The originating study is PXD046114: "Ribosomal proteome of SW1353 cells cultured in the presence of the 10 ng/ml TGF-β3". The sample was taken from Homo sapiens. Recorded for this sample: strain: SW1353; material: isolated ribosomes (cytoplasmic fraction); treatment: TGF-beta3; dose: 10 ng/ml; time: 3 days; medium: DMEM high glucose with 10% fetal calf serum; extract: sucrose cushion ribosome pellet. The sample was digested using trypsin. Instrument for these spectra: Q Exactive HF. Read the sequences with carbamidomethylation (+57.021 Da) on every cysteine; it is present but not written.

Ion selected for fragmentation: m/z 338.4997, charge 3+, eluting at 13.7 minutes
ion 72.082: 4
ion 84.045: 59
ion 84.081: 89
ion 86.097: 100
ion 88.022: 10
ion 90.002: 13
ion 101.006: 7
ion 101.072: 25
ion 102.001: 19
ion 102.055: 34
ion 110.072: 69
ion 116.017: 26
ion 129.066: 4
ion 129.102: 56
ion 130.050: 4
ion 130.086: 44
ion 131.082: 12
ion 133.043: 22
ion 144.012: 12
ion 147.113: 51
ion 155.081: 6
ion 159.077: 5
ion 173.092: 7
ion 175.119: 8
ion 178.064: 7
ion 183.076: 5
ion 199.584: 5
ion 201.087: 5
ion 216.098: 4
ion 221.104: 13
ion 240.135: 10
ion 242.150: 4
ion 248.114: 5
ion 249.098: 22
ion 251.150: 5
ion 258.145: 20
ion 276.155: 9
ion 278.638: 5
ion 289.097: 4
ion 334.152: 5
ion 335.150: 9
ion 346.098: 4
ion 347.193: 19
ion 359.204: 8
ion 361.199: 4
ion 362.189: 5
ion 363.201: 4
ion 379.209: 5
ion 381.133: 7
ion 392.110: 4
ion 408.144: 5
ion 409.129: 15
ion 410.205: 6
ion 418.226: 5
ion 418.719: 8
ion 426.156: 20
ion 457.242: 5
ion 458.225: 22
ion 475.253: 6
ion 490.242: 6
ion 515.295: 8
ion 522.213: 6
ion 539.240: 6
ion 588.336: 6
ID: CQHLQAEK
Match confidence: 99%
Modified residues: only the fixed ones
Theoretical neutral mass: 1012.4760 Da
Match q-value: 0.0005
From protein: Myosin-9 (MYH9, P35579)
Organism: Homo sapiens
Observed mass: 1012.477 Da
Residues whose order the peaks leave open: C1-Q2
Annotation:
- 84.045: imm. E-H2O
- 84.081: imm. K-NH3
- 86.097: imm. L/I
- 101.072: imm. Q
- 102.055: imm. E
- 110.072: imm. H
- 129.102: y1-H2O
- 130.086: y1-NH3
- 133.043: a1
- 147.113: y1
- 173.092: internal-AE-CO
- 183.076: internal-AE-H2O
- 201.087: internal-AE
- 242.150: internal-LQ
- 251.150: internal-HL
- 258.145: y2-H2O
- 276.155: y2
- 289.097: b2
- 334.152: b5(2+)
- 347.193: y3
- 363.201: y6(2+)
- 379.209: internal-QHL
- 408.144: b3-H2O
- 409.129: b3-NH3
- 418.226: y7-H2O(2+)
- 418.719: y7-NH3(2+)
- 426.156: b3
- 457.242: y4-H2O
- 458.225: y4-NH3
- 475.253: y4
- 522.213: b4-NH3
- 539.240: b4
- 588.336: y5